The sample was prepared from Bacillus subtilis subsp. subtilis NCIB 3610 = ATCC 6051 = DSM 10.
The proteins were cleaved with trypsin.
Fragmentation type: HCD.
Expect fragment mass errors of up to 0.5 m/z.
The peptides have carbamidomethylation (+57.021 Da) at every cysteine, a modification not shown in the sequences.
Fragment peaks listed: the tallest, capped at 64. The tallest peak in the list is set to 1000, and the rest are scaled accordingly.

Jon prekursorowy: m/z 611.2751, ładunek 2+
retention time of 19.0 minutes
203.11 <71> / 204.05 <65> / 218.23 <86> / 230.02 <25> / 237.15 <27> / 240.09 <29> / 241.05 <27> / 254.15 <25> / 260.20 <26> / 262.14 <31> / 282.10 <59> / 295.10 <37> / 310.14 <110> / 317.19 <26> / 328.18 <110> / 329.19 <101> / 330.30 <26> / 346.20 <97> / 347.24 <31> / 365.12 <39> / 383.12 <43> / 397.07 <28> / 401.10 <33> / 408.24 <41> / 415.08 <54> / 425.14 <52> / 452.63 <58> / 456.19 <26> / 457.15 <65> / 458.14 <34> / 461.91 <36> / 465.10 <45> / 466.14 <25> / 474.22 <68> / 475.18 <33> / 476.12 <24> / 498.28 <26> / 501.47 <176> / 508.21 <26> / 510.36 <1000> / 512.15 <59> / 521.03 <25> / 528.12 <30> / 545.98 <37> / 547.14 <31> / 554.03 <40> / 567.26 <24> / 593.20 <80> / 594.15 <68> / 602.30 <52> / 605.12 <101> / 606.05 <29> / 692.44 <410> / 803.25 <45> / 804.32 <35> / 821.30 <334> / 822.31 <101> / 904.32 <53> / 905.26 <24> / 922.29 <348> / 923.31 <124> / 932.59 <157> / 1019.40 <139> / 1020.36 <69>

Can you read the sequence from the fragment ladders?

For the precursor at m/z 611.2751 in charge state 2+, the neutral mass is 1220.536 Da.

y ladder (C-terminus first), start = water + proton (19.018):
y2 218.23: +199.21 = tentatively A + K/Q, order unknown
y3 346.20: +127.97 = K/Q
y4 474.22: +128.02 = K/Q
y5 605.12: +130.90 = M
y6 692.44: +87.32 = S
y7 821.30: +128.86 = E
y8 922.29: +100.99 = T
y9 1019.40: +97.11 = P
From the end of the y ladder to the whole peptide (MH+): 202.14 = tentatively A + M, or D + S, or T + T, order unknown

The b ladder begins at 1.007 (a proton) and is read from the N-terminus:
b2 203.11: +202.10 = tentatively A + M, or D + S, or T + T, order unknown
b4 401.10: +197.99 = tentatively P + T, or V + V, order unknown

Reading, N- to C-terminus: [202.10]PTESM(K/Q)(K/Q)[199.21] (unresolved stretches are given as masses).

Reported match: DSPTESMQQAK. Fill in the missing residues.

DS weighs 202.059, for the gap of 202.10.
AK weighs 199.132, for the gap of 199.21.
Calculated mass 1220.534 Da; observed 1220.536 Da.

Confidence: 99%
Peaks accounted for:
  218.23 y2
  346.20 y3
  474.22 y4
  605.12 y5
  692.44 y6
  821.30 y7
  922.29 y8
  1019.40 y9
  510.36 y9++
  203.11 b2
  401.10 b4
  328.18 y3-H2O
  456.19 y4-H2O
  457.15 y4-NH3
  803.25 y7-H2O
  904.32 y8-H2O
  501.47 y9-H2O++
  282.10 b3-H2O
  383.12 b4-H2O
  512.15 b5-H2O
  606.05 y5 isotope
  822.31 y7 isotope
  905.26 y8-H2O isotope
  923.31 y8 isotope
  1020.36 y9 isotope